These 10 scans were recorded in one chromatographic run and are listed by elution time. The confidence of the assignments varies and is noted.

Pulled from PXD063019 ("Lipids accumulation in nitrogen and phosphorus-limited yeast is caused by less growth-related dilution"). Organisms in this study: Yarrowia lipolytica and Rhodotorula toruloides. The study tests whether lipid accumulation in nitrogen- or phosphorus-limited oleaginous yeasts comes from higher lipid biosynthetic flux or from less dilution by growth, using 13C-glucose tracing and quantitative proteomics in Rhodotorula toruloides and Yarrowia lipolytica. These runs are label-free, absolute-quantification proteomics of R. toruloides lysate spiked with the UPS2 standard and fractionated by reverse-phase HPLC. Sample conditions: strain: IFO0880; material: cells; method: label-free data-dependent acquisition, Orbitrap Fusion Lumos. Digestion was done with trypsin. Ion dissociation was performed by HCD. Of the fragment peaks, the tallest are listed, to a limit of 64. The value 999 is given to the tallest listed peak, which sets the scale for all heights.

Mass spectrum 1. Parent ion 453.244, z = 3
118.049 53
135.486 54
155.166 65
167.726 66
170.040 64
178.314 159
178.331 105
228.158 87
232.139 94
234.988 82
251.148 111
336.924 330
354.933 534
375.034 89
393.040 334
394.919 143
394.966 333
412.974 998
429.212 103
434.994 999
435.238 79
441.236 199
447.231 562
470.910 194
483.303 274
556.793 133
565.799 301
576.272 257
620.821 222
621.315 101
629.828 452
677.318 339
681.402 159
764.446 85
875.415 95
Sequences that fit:
* VQRVPTTESQGR 98%
Theoretical neutral mass: 1356.7110 Da; Cleavages seen: 7 of 11; Stretches of unproven order: R3-V4, P5-T6, S9-Q10, G11-R12
Peak assignments:
118.049 53 n/a
135.486 54 n/a
155.166 65 n/a
167.726 66 n/a
170.040 64 n/a
178.314 159 n/a
178.331 105 n/a
228.158 87 n/a
232.139 94 y2+
234.988 82 n/a
251.148 111 n/a
336.924 330 n/a
354.933 534 n/a
375.034 89 n/a
393.040 334 n/a
394.919 143 n/a
394.966 333 n/a
412.974 998 n/a
429.212 103 n/a
434.994 999 n/a
435.238 79 n/a
441.236 199 n/a
447.231 562 y4+
470.910 194 n/a
483.303 274 b4+
556.793 133 y10-H2O++
565.799 301 y10++
576.272 257 y5+
620.821 222 y11-H2O++
621.315 101 y11-NH3++
629.828 452 y11++
677.318 339 y6+
681.402 159 b6+
764.446 85 b7-H2O+
875.415 95 y8+

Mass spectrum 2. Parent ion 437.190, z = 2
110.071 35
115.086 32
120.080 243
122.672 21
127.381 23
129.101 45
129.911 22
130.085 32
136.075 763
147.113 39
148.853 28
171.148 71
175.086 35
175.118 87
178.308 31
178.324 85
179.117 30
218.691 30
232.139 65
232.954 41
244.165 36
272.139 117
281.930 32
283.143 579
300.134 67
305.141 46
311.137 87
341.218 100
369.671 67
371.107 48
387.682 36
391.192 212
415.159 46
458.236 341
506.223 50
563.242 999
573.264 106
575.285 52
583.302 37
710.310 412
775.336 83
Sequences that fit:
* YFGDSER 85%
Theoretical neutral mass: 872.3664 Da; Cleavages seen: 5 of 6; Stretches of unproven order: S5-E6
Peak assignments:
110.071 35 n/a
115.086 32 n/a
120.080 243 immonium F
122.672 21 n/a
127.381 23 n/a
129.101 45 n/a
129.911 22 n/a
130.085 32 n/a
136.075 763 immonium Y
147.113 39 n/a
148.853 28 n/a
171.148 71 n/a
175.086 35 n/a
175.118 87 y1+
178.308 31 n/a
178.324 85 n/a
179.117 30 n/a
218.691 30 n/a
232.139 65 n/a
232.954 41 n/a
244.165 36 n/a
272.139 117 n/a
281.930 32 n/a
283.143 579 a2+
300.134 67 n/a
305.141 46 n/a
311.137 87 b2+
341.218 100 n/a
369.671 67 n/a
371.107 48 n/a
387.682 36 n/a
391.192 212 y3+
415.159 46 n/a
458.236 341 n/a
506.223 50 y4+
563.242 999 y5+
573.264 106 n/a
575.285 52 n/a
583.302 37 n/a
710.310 412 y6+
775.336 83 n/a

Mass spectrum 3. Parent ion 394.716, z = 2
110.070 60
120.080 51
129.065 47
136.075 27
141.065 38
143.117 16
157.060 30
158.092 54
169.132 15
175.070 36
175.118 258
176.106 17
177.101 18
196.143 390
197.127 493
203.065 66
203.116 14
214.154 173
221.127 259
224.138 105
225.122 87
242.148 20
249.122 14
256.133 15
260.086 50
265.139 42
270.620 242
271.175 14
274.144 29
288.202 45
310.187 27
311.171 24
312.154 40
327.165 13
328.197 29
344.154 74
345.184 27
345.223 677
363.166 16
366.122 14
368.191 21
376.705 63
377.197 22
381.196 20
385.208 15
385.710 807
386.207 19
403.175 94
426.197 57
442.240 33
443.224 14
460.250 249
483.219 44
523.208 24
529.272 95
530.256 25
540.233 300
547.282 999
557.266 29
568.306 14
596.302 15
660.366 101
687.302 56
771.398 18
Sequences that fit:
* QLSDGLR 98%
Theoretical neutral mass: 787.4188 Da; Cleavages seen: 6 of 6; Stretches of unproven order: none
Peak assignments:
110.070 60 n/a
120.080 51 n/a
129.065 47 n/a
136.075 27 n/a
141.065 38 n/a
143.117 16 n/a
157.060 30 n/a
158.092 54 y1-NH3+
169.132 15 n/a
175.070 36 internal SD-CO
175.118 258 y1+
176.106 17 n/a
177.101 18 n/a
196.143 390 n/a
197.127 493 n/a
203.065 66 internal SD
203.116 14 n/a
214.154 173 a2+
221.127 259 n/a
224.138 105 b2-H2O+
225.122 87 b2-NH3+
242.148 20 b2+
249.122 14 n/a
256.133 15 n/a
260.086 50 internal SDG
265.139 42 y5-H2O++
270.620 242 n/a
271.175 14 y2-NH3+
274.144 29 y5++
288.202 45 y2+
310.187 27 n/a
311.171 24 b3-H2O+
312.154 40 b3-NH3+
327.165 13 n/a
328.197 29 y3-NH3+
344.154 74 n/a
345.184 27 n/a
345.223 677 y3+
363.166 16 n/a
366.122 14 n/a
368.191 21 n/a
376.705 63 n/a
377.197 22 n/a
381.196 20 n/a
385.208 15 n/a
385.710 807 prec-H2O++
386.207 19 n/a
403.175 94 n/a
426.197 57 b4-H2O+
442.240 33 y4-H2O+
443.224 14 y4-NH3+
460.250 249 y4+
483.219 44 b5-H2O+
523.208 24 n/a
529.272 95 y5-H2O+
530.256 25 y5-NH3+
540.233 300 n/a
547.282 999 y5+
557.266 29 n/a
568.306 14 n/a
596.302 15 b6-H2O+
660.366 101 y6+
687.302 56 n/a
771.398 18 n/a

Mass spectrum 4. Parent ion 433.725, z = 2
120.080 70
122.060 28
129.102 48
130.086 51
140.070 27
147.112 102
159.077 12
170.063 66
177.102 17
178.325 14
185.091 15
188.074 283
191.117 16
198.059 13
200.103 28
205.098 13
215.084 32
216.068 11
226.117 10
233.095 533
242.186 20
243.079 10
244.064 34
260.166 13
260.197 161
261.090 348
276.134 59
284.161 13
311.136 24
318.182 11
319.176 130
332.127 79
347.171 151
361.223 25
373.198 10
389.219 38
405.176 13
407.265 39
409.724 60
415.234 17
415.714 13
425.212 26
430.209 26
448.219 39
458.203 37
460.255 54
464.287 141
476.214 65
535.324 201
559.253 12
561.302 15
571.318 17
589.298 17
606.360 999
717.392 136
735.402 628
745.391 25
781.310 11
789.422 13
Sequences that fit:
* MEAAGFIK 90%
Theoretical neutral mass: 865.4368 Da; Cleavages seen: 7 of 7; Stretches of unproven order: none
Peak assignments:
120.080 70 immonium F
122.060 28 n/a
129.102 48 y1-H2O+
130.086 51 y1-NH3+
140.070 27 n/a
147.112 102 y1+
159.077 12 n/a
170.063 66 n/a
177.102 17 internal GF-CO
178.325 14 n/a
185.091 15 n/a
188.074 283 n/a
191.117 16 n/a
198.059 13 n/a
200.103 28 internal AAG
205.098 13 internal GF
215.084 32 n/a
216.068 11 n/a
226.117 10 n/a
233.095 533 a2+
242.186 20 y2-H2O+
243.079 10 b2-H2O+
244.064 34 n/a
260.166 13 n/a
260.197 161 y2+
261.090 348 b2+
276.134 59 internal AGF
284.161 13 n/a
311.136 24 n/a
318.182 11 internal GFI
319.176 130 n/a
332.127 79 b3+
347.171 151 internal AAGF
361.223 25 n/a
373.198 10 n/a
389.219 38 internal AGFI
405.176 13 n/a
407.265 39 y3+
409.724 60 n/a
415.234 17 n/a
415.714 13 n/a
425.212 26 prec-NH3++
430.209 26 n/a
448.219 39 n/a
458.203 37 n/a
460.255 54 n/a
464.287 141 y4+
476.214 65 n/a
535.324 201 y5+
559.253 12 n/a
561.302 15 n/a
571.318 17 n/a
589.298 17 n/a
606.360 999 y6+
717.392 136 y7-H2O+
735.402 628 y7+
745.391 25 n/a
781.310 11 n/a
789.422 13 n/a

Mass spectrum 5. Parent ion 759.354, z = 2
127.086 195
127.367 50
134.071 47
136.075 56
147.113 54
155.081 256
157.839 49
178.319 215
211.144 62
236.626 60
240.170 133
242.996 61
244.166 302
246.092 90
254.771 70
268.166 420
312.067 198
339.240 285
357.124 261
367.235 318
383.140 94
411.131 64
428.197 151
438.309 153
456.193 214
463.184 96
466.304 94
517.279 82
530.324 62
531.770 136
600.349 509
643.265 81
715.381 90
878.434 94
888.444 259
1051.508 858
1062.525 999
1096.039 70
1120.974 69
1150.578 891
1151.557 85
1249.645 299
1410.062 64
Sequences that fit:
* C[+125.0477]QVPSYDPATGVR 90%
Theoretical neutral mass: 1516.6980 Da; Cleavages seen: 5 of 12; Stretches of unproven order: C1-Q2, P4-S5, P8-R13
Peak assignments:
127.086 195 n/a
127.367 50 n/a
134.071 47 n/a
136.075 56 immonium Y
147.113 54 n/a
155.081 256 n/a
157.839 49 n/a
178.319 215 n/a
211.144 62 n/a
236.626 60 n/a
240.170 133 n/a
242.996 61 n/a
244.166 302 n/a
246.092 90 n/a
254.771 70 n/a
268.166 420 n/a
312.067 198 n/a
339.240 285 n/a
357.124 261 b2+
367.235 318 n/a
383.140 94 n/a
411.131 64 n/a
428.197 151 a3+
438.309 153 n/a
456.193 214 b3+
463.184 96 internal PSYD
466.304 94 n/a
517.279 82 n/a
530.324 62 n/a
531.770 136 y10++
600.349 509 y6+
643.265 81 n/a
715.381 90 y7+
878.434 94 y8+
888.444 259 n/a
1051.508 858 n/a
1062.525 999 y10+
1096.039 70 n/a
1120.974 69 n/a
1150.578 891 n/a
1151.557 85 n/a
1249.645 299 n/a
1410.062 64 n/a

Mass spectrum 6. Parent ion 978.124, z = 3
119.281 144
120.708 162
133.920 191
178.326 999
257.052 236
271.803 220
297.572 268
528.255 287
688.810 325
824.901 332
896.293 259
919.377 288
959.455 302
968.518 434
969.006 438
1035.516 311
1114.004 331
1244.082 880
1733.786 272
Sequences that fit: unknown

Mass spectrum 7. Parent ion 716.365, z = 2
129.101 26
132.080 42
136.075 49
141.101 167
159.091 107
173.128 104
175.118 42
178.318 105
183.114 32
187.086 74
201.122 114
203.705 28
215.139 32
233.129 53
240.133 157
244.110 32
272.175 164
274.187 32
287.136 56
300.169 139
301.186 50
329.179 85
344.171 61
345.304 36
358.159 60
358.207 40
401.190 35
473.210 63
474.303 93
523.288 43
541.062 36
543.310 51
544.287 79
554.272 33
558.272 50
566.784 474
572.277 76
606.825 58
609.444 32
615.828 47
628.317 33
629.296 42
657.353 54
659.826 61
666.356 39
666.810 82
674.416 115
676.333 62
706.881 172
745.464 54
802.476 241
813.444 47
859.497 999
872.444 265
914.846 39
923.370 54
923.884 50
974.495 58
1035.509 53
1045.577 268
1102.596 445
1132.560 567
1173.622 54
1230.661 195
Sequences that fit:
* IWPYNTNPIADK 90%
Theoretical neutral mass: 1430.7194 Da; Cleavages seen: 6 of 11; Stretches of unproven order: N5-T6, P8-K12
Peak assignments:
129.101 26 y1-H2O+
132.080 42 n/a
136.075 49 immonium Y
141.101 167 n/a
159.091 107 immonium W
173.128 104 n/a
175.118 42 n/a
178.318 105 n/a
183.114 32 n/a
187.086 74 n/a
201.122 114 n/a
203.705 28 n/a
215.139 32 n/a
233.129 53 n/a
240.133 157 n/a
244.110 32 n/a
272.175 164 a2+
274.187 32 n/a
287.136 56 n/a
300.169 139 b2+
301.186 50 n/a
329.179 85 y6++
344.171 61 n/a
345.304 36 n/a
358.159 60 n/a
358.207 40 n/a
401.190 35 n/a
473.210 63 n/a
474.303 93 n/a
523.288 43 n/a
541.062 36 n/a
543.310 51 y5+
544.287 79 n/a
554.272 33 n/a
558.272 50 y10-NH3++
566.784 474 y10++
572.277 76 n/a
606.825 58 n/a
609.444 32 n/a
615.828 47 n/a
628.317 33 n/a
629.296 42 n/a
657.353 54 y6+
659.826 61 y11++
666.356 39 n/a
666.810 82 n/a
674.416 115 n/a
676.333 62 n/a
706.881 172 n/a
745.464 54 n/a
802.476 241 n/a
813.444 47 n/a
859.497 999 n/a
872.444 265 y8+
914.846 39 n/a
923.370 54 n/a
923.884 50 n/a
974.495 58 n/a
1035.509 53 y9+
1045.577 268 n/a
1102.596 445 n/a
1132.560 567 y10+
1173.622 54 n/a
1230.661 195 n/a
Probable second peptide in the scan: VTGAGWGGATVSLVR/2 at m/z 715.89, with 175.118 [y1+], 201.122 [b2+], 274.187 [y2+], 474.303 [y4+], 572.277 [b6+], 674.416 [y6+], 802.476 [y8+], 859.497 [y9+], 1045.577 [y10+], 1102.596 [y11+], 1230.661 [y13+]

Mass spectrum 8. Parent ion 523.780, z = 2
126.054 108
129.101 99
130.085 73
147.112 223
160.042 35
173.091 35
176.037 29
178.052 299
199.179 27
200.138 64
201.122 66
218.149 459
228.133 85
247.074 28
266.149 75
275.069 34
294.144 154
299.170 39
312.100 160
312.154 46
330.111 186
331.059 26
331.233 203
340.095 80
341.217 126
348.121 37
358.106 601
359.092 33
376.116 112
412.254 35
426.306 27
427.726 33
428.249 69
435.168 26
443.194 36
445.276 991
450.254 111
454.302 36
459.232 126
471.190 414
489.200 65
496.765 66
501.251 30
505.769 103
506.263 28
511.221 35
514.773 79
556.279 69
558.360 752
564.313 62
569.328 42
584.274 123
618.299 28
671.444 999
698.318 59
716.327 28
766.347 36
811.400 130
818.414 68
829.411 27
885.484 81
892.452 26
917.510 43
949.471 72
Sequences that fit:
* LIMDENLAK 60%
Peak assignments:
126.054 108 n/a
129.101 99 y1-H2O+
130.085 73 y1-NH3+
147.112 223 y1+
160.042 35 n/a
173.091 35 n/a
176.037 29 n/a
178.052 299 n/a
199.179 27 a2+
200.138 64 y2-H2O+
201.122 66 y2-NH3+
218.149 459 y2+
228.133 85 n/a
247.074 28 n/a
266.149 75 n/a
275.069 34 n/a
294.144 154 n/a
299.170 39 internal NLA
312.100 160 n/a
312.154 46 n/a
330.111 186 n/a
331.059 26 n/a
331.233 203 y3+
340.095 80 n/a
341.217 126 n/a
348.121 37 n/a
358.106 601 internal MDE-H2O
359.092 33 n/a
376.116 112 internal MDE
412.254 35 n/a
426.306 27 n/a
427.726 33 n/a
428.249 69 y4-NH3+
435.168 26 n/a
443.194 36 n/a
445.276 991 y4+
450.254 111 n/a
454.302 36 n/a
459.232 126 n/a
471.190 414 n/a
489.200 65 internal IMDE
496.765 66 n/a
501.251 30 n/a
505.769 103 n/a
506.263 28 n/a
511.221 35 n/a
514.773 79 prec-H2O++
556.279 69 n/a
558.360 752 n/a
564.313 62 n/a
569.328 42 n/a
584.274 123 b5-H2O+
618.299 28 n/a
671.444 999 n/a
698.318 59 b6-H2O+
716.327 28 b6+
766.347 36 n/a
811.400 130 b7-H2O+
818.414 68 n/a
829.411 27 b7+
885.484 81 n/a
892.452 26 n/a
917.510 43 n/a
949.471 72 n/a

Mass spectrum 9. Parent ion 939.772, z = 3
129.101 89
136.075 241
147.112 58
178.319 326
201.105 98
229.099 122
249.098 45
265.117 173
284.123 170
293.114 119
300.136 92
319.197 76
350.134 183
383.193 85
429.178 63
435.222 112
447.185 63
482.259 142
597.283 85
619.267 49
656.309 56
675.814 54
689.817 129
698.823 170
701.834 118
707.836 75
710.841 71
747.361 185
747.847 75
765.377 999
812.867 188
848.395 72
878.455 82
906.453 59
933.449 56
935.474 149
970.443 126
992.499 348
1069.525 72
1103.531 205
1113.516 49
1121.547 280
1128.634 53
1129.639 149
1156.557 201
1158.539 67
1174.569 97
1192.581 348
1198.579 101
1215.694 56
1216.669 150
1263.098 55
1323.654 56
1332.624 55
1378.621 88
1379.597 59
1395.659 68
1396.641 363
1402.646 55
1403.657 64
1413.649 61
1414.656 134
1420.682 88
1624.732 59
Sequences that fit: unassigned

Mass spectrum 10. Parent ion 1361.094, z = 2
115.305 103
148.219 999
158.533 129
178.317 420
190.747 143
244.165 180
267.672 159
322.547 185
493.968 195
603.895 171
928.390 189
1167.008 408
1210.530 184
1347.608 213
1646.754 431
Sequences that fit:
* TEASPC[+125.0477]VDFPDSPNPSTLYSEDPK 60%
Peak assignments:
115.305 103 n/a
148.219 999 n/a
158.533 129 n/a
178.317 420 n/a
190.747 143 n/a
244.165 180 y2+
267.672 159 n/a
322.547 185 n/a
493.968 195 n/a
603.895 171 n/a
928.390 189 n/a
1167.008 408 y20++
1210.530 184 y21++
1347.608 213 n/a
1646.754 431 y15+